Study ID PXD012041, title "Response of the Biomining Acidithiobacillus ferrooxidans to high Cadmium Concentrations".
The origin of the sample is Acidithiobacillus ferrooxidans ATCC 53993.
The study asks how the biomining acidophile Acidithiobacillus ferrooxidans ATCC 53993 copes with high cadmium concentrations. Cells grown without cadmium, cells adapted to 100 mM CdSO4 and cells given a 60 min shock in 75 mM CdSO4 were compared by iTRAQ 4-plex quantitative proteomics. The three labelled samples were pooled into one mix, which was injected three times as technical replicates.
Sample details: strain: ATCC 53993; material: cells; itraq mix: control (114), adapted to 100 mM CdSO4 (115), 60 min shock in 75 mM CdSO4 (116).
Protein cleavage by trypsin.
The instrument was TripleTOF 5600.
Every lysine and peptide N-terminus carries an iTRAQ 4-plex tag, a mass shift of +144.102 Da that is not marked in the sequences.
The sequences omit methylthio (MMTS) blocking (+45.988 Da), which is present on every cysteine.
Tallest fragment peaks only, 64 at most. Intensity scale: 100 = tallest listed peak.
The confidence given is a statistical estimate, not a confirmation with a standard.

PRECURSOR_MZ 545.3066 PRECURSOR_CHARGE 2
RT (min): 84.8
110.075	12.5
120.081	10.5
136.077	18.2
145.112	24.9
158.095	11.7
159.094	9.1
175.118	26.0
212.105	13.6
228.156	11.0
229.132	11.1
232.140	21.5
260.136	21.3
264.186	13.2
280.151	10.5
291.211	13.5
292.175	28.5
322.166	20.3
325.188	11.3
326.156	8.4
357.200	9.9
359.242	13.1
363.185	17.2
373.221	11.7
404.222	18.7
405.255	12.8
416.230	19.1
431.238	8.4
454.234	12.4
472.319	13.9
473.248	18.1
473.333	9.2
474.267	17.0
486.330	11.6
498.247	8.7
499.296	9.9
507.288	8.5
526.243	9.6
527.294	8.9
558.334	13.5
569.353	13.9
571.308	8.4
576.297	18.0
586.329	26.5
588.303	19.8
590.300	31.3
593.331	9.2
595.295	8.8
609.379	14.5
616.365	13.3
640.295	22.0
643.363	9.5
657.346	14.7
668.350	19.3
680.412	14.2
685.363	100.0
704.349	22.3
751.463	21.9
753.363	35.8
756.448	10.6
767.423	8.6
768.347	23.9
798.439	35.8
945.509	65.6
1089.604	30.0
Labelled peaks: 175.118 = y1 +R, 232.140 = y2 +G, 474.267 = y4 +LE, 588.303 = y5 +N, 685.363 = y6 +P, 798.439 = y7 +L, 292.175 = b1 +F, 405.255 = b2 +L, 616.365 = b4 +PN, 158.095 = y1-NH3, 264.186 = a1, 1089.604 = precursor, 325.188 = int LPN, 120.081 = imm F
Match: FLPNLEGR
P(correct): 0.99
Error: -10.4 ppm | Explained intensity: 31% | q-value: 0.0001 | Observed mass: 1088.599 Da | Stretches of unproven order: L5-E6